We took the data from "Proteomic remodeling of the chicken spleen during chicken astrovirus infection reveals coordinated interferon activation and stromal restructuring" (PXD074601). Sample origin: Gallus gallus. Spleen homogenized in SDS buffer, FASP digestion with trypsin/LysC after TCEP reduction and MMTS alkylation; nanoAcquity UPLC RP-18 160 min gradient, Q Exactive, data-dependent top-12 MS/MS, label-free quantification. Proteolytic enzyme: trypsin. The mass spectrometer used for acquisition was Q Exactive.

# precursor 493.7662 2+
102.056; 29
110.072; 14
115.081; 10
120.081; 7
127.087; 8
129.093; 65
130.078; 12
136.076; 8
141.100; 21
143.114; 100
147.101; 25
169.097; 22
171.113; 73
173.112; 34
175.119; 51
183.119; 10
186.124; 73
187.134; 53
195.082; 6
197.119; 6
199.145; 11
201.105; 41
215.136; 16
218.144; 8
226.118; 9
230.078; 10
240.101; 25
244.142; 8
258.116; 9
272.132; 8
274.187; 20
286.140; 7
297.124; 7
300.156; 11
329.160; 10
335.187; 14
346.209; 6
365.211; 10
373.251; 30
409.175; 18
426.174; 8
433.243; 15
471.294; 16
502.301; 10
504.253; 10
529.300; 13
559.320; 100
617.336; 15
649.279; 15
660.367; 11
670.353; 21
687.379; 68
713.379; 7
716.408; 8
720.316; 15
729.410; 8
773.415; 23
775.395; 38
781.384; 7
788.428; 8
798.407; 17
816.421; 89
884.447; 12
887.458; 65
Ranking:
1) VAEQGEVVR (confidence 0.99)
Calculated mass: 985.5193 Da
Precursor error: -1.4 ppm
Neutral mass: 985.518 Da
Residues the ladder does not order: E6-V7
Annotated peaks: 175.119 y1, 274.187 y2, 502.301 y4, 559.320 y5, 687.379 y6, 816.421 y7, 887.458 y8, 171.113 b2, 300.156 b3, 670.353 y6-NH3, 335.187 y6-H2O 2+, 798.407 y7-H2O, 286.140 internal-GEV, 102.056 immonium E